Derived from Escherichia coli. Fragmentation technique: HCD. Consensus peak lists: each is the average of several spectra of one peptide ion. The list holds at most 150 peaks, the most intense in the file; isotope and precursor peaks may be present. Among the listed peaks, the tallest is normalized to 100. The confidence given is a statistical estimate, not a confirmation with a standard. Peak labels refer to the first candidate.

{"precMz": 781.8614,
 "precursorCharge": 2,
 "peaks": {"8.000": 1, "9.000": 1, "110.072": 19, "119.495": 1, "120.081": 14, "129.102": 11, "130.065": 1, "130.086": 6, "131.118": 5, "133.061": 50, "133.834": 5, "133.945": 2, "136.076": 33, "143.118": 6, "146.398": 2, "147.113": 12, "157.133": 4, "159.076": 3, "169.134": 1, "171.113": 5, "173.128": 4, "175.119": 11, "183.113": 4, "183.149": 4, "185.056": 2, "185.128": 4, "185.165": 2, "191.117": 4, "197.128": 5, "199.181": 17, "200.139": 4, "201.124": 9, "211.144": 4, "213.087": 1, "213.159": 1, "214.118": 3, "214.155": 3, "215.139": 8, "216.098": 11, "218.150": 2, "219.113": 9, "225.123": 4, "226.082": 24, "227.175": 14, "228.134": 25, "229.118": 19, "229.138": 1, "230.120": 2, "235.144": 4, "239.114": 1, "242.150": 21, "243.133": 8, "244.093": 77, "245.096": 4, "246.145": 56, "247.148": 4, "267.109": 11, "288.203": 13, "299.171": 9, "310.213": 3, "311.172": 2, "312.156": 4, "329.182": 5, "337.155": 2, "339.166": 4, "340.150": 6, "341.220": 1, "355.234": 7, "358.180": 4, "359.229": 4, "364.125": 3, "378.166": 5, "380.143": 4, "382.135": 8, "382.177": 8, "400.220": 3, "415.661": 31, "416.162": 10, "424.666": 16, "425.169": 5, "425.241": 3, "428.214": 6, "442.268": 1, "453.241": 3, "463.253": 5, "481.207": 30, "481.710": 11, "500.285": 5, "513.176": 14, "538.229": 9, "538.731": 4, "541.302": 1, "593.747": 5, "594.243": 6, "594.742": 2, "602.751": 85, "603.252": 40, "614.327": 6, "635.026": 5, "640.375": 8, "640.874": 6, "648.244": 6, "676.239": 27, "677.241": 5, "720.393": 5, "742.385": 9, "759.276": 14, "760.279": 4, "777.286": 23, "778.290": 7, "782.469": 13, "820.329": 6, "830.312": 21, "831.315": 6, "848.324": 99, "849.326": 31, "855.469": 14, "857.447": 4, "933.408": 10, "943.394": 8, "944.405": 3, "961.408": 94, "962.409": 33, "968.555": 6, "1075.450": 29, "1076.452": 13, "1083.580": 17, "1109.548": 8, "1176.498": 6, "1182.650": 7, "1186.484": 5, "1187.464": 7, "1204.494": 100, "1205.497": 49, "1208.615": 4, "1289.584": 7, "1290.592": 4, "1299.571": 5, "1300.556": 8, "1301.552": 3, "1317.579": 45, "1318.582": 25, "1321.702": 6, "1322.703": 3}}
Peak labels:
y1 +N: 133.061
y2 +I: 246.145
y3 +L: 359.229
b2 +HE: 267.109
b3 +D: 382.135
b4 +M: 513.176
b5 +Y: 676.239
b6 +T: 777.286
b7 +A: 848.324
b7++: 424.666
b8 +I: 961.408
b8++: 481.207
b9 +N: 1075.450
b9++: 538.229
b10 +E: 1204.494
b10++: 602.751
b11 +L: 1317.579
y2-H2O: 228.134
y2-NH3: 229.118
y3-H2O: 341.220
b3-H2O: 364.125
b6-H2O: 759.276
b6-H2O++: 380.143
b7-H2O: 830.312
b7-H2O++: 415.661
b8-H2O: 943.394
b10-H2O: 1186.484
b10-NH3: 1187.464
b10-H2O++: 593.747
b10-NH3++: 594.243
b11-H2O: 1299.571
b11-NH3: 1300.556
a2: 239.114
a5: 648.244
a7: 820.329
a8: 933.408
a10: 1176.498
a11: 1289.584
int AI-CO: 157.133
int AI: 185.128
int LI-CO: 199.181
int EL-CO: 215.139
int NE-CO: 216.098
int EL-H2O: 225.123
int NE-H2O: 226.082
int LI: 227.175
int EL: 243.133
int NE: 244.093
int AIN: 299.171
int TAIN: 400.220
int AINE: 428.214
immonium H: 110.072
immonium Y: 136.076
y2-H2O 13C: 229.138
y2-NH3 13C: 230.120
int NE 13C: 245.096
y2 13C: 247.148
b7-H2O++ 13C: 416.162
b7++ 13C: 425.169
b8++ 13C: 481.710
b9++ 13C: 538.731
b10-NH3++ 13C: 594.742
b10++ 13C: 603.252
b5 13C: 677.241
b6-H2O 13C: 760.279
b6 13C: 778.290
b7-H2O 13C: 831.315
b7 13C: 849.326
b8-H2O 13C: 944.405
b8 13C: 962.409
b9 13C: 1076.452
b10 13C: 1205.497
a11 13C: 1290.592
b11-NH3 13C: 1301.552
b11 13C: 1318.582
Match: HEDMYTAINELIN
Match probability: 99%
Other possibilities: none in contention
Modified residues: none
Elemental formula: C67H103N17O24S
Monoisotopic mass: 1561.7083 Da
Matched intensity: 79%
Source protein: Ribosome-associated inhibitor A (raiA, P0AD49)
Location: 67-79
Species: Escherichia coli